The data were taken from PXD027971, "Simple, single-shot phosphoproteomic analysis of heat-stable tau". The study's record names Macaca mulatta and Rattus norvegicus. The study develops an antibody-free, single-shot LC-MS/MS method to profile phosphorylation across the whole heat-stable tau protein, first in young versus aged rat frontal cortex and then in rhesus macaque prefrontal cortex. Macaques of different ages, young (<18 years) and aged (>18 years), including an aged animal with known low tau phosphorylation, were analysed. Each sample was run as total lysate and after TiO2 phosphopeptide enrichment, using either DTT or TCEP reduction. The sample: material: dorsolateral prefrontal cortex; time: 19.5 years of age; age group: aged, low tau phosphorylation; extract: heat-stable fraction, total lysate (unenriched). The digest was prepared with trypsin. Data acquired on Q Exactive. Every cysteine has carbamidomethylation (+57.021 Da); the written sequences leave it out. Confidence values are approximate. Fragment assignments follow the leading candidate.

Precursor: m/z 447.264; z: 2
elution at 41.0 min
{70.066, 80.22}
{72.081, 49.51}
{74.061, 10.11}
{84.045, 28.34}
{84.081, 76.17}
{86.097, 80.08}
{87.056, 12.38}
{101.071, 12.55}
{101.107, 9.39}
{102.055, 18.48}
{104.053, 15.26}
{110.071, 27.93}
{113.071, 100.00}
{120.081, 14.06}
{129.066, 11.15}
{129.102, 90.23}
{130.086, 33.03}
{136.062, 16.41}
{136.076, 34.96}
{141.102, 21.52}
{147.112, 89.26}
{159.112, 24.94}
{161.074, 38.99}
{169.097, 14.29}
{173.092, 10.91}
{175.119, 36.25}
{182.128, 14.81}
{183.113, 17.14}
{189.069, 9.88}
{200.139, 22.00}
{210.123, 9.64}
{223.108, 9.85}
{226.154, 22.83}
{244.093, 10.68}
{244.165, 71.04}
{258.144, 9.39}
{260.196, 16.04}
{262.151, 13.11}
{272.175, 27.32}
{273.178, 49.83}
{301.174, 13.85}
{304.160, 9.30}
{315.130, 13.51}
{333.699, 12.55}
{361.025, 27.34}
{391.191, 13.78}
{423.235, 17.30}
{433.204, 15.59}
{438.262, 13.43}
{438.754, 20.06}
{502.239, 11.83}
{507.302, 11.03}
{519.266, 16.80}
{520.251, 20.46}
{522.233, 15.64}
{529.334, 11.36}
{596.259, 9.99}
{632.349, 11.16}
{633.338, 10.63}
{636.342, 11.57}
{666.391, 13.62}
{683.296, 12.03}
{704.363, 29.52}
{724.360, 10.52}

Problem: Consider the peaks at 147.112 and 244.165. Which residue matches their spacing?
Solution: Difference 97.053, in line with proline (P) (residue mass 97.053).

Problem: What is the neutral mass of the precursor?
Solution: 892.513 Da. Working: subtract the proton mass 1.00728 from the m/z, then multiply by 2.

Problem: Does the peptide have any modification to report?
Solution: No.

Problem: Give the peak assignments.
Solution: 70.066 immonium P, 72.081 immonium V, 74.061 immonium T, 84.045 immonium Q-NH3, 84.081 immonium K-NH3, 86.097 immonium L/I, 101.071 a(1), 101.107 immonium K, 110.071 immonium H, 129.102 y(1)-H2O, 130.086 y(1)-NH3, 147.112 y(1), 200.139 a(2), 210.123 b(2)-H2O, 226.154 y(2)-H2O, 244.165 y(2), 333.699 y(6)++, 423.235 internal HTAL, 438.754 prec-NH3++, 519.266 b(5)-H2O, 520.251 b(5)-NH3, 529.334 y(5), 632.349 b(6)-H2O, 633.338 b(6)-NH3, 666.391 y(6)

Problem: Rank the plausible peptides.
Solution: QVHTALPK (99%)

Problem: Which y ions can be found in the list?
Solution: y1, y2, y5 and y6.

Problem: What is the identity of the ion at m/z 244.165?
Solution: The peak at m/z 244.165 comes from y(2), that is, the last 2 residues (PK), charge 1+.

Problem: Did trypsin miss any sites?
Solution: No.